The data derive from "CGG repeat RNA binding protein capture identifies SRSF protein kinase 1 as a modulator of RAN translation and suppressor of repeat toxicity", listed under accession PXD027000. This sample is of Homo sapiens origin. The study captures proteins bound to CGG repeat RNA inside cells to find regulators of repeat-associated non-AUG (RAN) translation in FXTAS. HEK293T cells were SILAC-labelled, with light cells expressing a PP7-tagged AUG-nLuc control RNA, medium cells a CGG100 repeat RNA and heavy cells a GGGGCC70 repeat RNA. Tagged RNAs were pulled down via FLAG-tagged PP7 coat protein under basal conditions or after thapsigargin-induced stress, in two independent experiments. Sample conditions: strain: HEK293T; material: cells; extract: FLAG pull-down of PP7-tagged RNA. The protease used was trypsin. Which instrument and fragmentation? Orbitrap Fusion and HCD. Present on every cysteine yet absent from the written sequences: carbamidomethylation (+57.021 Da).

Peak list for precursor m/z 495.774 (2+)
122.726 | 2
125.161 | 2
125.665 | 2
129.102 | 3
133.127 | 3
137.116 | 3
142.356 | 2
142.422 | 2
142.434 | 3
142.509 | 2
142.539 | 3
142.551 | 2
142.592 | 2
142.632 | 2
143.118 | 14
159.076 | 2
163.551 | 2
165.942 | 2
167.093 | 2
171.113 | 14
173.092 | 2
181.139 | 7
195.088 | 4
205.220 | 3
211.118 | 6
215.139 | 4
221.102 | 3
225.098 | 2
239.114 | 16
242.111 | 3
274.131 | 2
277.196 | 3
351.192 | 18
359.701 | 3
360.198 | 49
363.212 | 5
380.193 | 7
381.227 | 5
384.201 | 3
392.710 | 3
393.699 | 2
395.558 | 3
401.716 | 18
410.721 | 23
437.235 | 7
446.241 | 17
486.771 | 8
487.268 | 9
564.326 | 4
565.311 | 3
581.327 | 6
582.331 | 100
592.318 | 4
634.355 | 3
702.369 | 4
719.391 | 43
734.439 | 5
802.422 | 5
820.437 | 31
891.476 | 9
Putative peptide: VATHSSNIR[+6.0201]
How sure: 99%
Alternatives: none found
Calculated mass: 989.5350 Da
Bonds covered: 5 of 8
Species: Homo sapiens
Residues whose order the peaks leave open: S5-I8
Fragment ions: 143.118 is a2 | 171.113 is b2 | 173.092 is internal-AT | 181.139 is y1 | 211.118 is internal-TH-CO | 221.102 is internal-TH-H2O | 225.098 is internal-HS | 239.114 is internal-TH | 277.196 is y2-NH3 | 351.192 is y6-H2O++ | 360.198 is y6++ | 401.716 is y7-H2O++ | 410.721 is y7++ | 437.235 is y8-H2O++ | 446.241 is y8++ | 486.771 is prec-H2O++ | 487.268 is prec-H2O++ iso1 | 564.326 is y5-H2O | 582.331 is y5 | 702.369 is y6-NH3 | 719.391 is y6 | 802.422 is y7-H2O | 820.437 is y7 | 891.476 is y8